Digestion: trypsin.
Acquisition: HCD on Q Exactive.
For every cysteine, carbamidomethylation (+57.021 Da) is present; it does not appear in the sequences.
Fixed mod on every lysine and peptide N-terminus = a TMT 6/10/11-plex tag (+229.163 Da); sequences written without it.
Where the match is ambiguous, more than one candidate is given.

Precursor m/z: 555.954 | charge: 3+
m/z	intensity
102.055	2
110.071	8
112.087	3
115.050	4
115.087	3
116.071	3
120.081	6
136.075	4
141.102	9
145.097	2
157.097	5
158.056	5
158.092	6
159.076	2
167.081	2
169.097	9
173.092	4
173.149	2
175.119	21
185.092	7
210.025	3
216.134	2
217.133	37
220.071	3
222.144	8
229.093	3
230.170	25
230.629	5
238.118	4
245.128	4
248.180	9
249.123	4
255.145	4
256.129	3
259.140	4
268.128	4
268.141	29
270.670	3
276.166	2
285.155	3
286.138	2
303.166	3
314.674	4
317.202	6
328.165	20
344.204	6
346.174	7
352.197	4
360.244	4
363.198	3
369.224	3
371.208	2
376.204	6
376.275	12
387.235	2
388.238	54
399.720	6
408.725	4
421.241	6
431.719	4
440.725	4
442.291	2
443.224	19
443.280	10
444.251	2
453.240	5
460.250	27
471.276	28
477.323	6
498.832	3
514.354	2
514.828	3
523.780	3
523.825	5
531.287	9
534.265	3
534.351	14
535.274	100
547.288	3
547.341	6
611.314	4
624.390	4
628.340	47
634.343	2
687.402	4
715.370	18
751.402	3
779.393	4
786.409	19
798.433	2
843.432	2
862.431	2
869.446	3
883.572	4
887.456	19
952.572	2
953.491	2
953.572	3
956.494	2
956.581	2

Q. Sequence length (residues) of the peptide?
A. The peptide has 14 residues.

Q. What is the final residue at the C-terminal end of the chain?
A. R (arginine).

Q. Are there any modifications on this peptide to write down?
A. Yes, it has oxidation on M3.

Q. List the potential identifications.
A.
1. SAM(ox)PFTASPAPSTR 0.99

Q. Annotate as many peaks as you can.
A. b3 = 535.274, b2 = 388.238, y6 = 628.340, internal PF-CO = 217.133, b3-CH4SO = 471.276, y4 = 460.250, cleaved tag = 230.170, y1 = 175.119, y9 = 887.456, y8 = 786.409, y4-NH3 = 443.224, y7 = 715.370, internal PA-CO = 141.102, internal PA = 169.097, y5 = 531.287, internal SP = 185.092, y3-NH3 = 346.174, b1 = 317.202, immonium F = 120.081, y1-NH3 = 158.092, internal SP-CO = 157.097, y4++ = 230.629, y6++ = 314.674, internal FT = 249.123, internal PF = 245.128, y2-NH3 = 259.140, b5 = 779.393, internal TA = 173.092, y6-NH3 = 611.314, internal ASP-H2O = 238.118, a2 = 360.244, internal PST-H2O = 268.128, internal ASP = 256.129, immonium R-NH3 = 112.087, y9-H2O = 869.446, y3 = 363.198, a5 = 751.402, internal TA-CO = 145.097, internal AS = 159.076, y2 = 276.166, internal SP-H2O = 167.081, internal PST = 286.138, b6-H2O = 862.431

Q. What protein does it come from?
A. PDZ and LIM domain protein 1 (Pdlim1, O70400), residues 123 to 136.

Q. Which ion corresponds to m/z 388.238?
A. The identity of the m/z 388.238 peak is b2: the first 2 residues (SA), charge 1+.